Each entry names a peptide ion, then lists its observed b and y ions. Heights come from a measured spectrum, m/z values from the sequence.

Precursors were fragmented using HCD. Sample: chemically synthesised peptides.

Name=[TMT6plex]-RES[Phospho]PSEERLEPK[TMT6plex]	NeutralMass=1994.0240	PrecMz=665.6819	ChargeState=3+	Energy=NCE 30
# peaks
{761.859, 5} = b10²⁺
{740.866, 4} = y10²⁺
{715.455, 4} = y4
{657.367, 100} = y9²⁺
{640.795, 2} = b8²⁺
{602.371, 4} = y3
{515.314, 4} = b2
{500.803, 23} = y6²⁺
{473.328, 22} = y2
{436.282, 5} = y5²⁺
{386.271, 6} = b1
{376.276, 6} = y1

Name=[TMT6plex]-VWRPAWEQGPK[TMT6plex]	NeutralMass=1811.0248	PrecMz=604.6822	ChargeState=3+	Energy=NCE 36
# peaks
{1483.801, 3} = y10
{1339.711, 11} = b9
{1282.689, 10} = b8
{1154.631, 16} = b7
{1141.620, 29} = y8
{1044.568, 4} = y7
{1025.588, 6} = b6
{973.530, 14} = y6
{839.509, 5} = b5
{787.451, 30} = y5
{742.404, 45} = y10²⁺
{718.885, 8} = b10²⁺
{671.419, 11} = b3
{670.359, 22} = b9²⁺
{658.409, 50} = y4
{649.364, 6} = y9²⁺
{641.848, 26} = b8²⁺
{577.819, 52} = b7²⁺
{571.314, 9} = y8²⁺
{530.350, 100} = y3
{515.318, 17} = b2
{513.298, 12} = b6²⁺
{487.269, 3} = y6²⁺
{473.328, 67} = y2
{420.258, 8} = b5²⁺
{384.740, 2} = b4²⁺
{376.276, 34} = y1
{336.213, 25} = b3²⁺
{329.708, 2} = y4²⁺
{329.239, 44} = b1
{265.679, 6} = y3²⁺
{237.168, 27} = y2²⁺

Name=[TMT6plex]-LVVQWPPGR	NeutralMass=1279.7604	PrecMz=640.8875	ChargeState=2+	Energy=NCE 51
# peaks
{839.452, 4} = y7
{740.384, 2} = y6
{669.450, 31} = b4
{612.325, 7} = y5
{541.391, 57} = b3
{442.323, 100} = b2
{426.246, 44} = y4
{343.254, 92} = b1
{329.193, 18} = y3
{232.140, 3} = y2
{175.119, 36} = y1

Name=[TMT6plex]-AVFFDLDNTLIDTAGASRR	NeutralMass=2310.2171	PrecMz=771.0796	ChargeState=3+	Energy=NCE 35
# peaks
{1593.836, 14} = b12
{1365.725, 6} = b10
{1274.681, 3} = y12
{1252.641, 11} = b9
{1151.593, 14} = b8
{1069.060, 11} = b18²⁺
{1059.591, 6} = y10
{1037.551, 53} = b7
{1006.016, 8} = y18²⁺
{956.482, 11} = y17²⁺
{946.506, 11} = y9
{922.524, 19} = b6
{882.947, 3} = y16²⁺
{833.422, 17} = y8
{809.440, 83} = b5
{751.900, 36} = y14²⁺
{718.395, 22} = y7
{694.413, 17} = b4
{637.844, 53} = y12²⁺
{617.348, 6} = y6
{580.823, 6} = y11²⁺
{547.344, 28} = b3
{546.311, 6} = y5
{530.299, 8} = y10²⁺
{473.757, 8} = y9²⁺
{417.215, 6} = y8²⁺
{400.276, 28} = b2
{359.701, 100} = y7²⁺
{309.178, 6} = y6²⁺
{301.207, 22} = b1
{273.659, 3} = y5²⁺
{175.119, 25} = y1

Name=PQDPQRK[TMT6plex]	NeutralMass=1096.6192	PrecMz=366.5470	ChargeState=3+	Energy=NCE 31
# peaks
{500.790, 32} = y6²⁺
{436.761, 9} = y5²⁺
{379.248, 100} = y4²⁺
{376.276, 6} = y1
{341.146, 9} = b3
{226.119, 6} = b2

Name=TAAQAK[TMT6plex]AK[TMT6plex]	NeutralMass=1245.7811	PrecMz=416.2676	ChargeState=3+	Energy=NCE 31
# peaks
{573.374, 12} = y7²⁺
{537.855, 100} = y6²⁺
{502.337, 43} = y5²⁺
{447.313, 30} = y2
{438.308, 89} = y4²⁺
{402.789, 37} = y3²⁺
{376.276, 31} = y1
{244.129, 8} = b3
{173.092, 36} = b2

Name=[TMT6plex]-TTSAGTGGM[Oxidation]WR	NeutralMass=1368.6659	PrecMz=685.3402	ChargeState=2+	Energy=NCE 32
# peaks
{1195.562, 23} = b10
{1039.463, 59} = y10
{1009.482, 72} = b9
{938.415, 33} = y9
{862.447, 73} = b8
{851.383, 20} = y8
{805.425, 26} = b7
{780.346, 28} = y7
{748.404, 44} = b6
{723.324, 7} = y6
{647.356, 34} = b5
{590.335, 53} = b4
{519.298, 50} = b3
{432.266, 51} = b2
{361.198, 38} = y2
{331.218, 99} = b1
{175.119, 100} = y1

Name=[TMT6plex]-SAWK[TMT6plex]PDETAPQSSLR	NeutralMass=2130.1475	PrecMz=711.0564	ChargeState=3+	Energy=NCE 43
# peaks
{1200.585, 72} = y11
{1103.533, 9} = y10
{988.506, 87} = y9
{931.577, 10} = b4
{872.465, 8} = y13²⁺
{859.463, 29} = y8
{758.416, 25} = y7
{722.895, 31} = b9²⁺
{687.378, 83} = y6
{636.853, 32} = b7²⁺
{590.326, 7} = y5
{574.319, 48} = b3
{572.332, 72} = b6²⁺
{466.292, 61} = b4²⁺
{462.267, 15} = y4
{388.239, 74} = b2
{375.235, 9} = y3
{317.202, 58} = b1
{288.203, 12} = y2
{175.119, 100} = y1

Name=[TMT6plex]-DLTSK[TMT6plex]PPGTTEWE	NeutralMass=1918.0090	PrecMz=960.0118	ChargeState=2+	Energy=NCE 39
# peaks
{1003.619, 10} = b5
{916.405, 39} = y8
{886.485, 2} = b12²⁺
{819.352, 9} = y7
{793.445, 12} = b11²⁺
{728.924, 7} = b10²⁺
{678.400, 11} = b9²⁺
{646.361, 18} = b4
{627.877, 13} = b8²⁺
{559.329, 28} = b3
{550.839, 14} = b6²⁺
{458.281, 29} = b2
{345.197, 100} = b1
{334.140, 12} = y2
{148.060, 5} = y1

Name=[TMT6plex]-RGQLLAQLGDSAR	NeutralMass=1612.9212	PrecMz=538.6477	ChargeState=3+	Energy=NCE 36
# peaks
{1228.664, 3} = y12
{1043.584, 4} = y10
{996.615, 17} = b7
{930.500, 15} = y9
{868.557, 23} = b6
{817.416, 63} = y8
{797.519, 14} = b5
{746.379, 38} = y7
{720.412, 10} = b12²⁺
{684.893, 16} = b11²⁺
{684.435, 18} = b4
{641.377, 80} = b10²⁺
{618.321, 65} = y6
{583.864, 10} = b9²⁺
{571.351, 7} = b3
{555.353, 20} = b8²⁺
{505.237, 85} = y5
{498.811, 100} = b7²⁺
{448.215, 9} = y4
{443.293, 25} = b2
{434.782, 47} = b6²⁺
{399.263, 58} = b5²⁺
{386.271, 4} = b1
{342.721, 33} = b4²⁺
{333.188, 88} = y3
{286.179, 16} = b3²⁺
{246.156, 5} = y2
{222.150, 4} = b2²⁺
{193.639, 5} = b1²⁺
{175.119, 47} = y1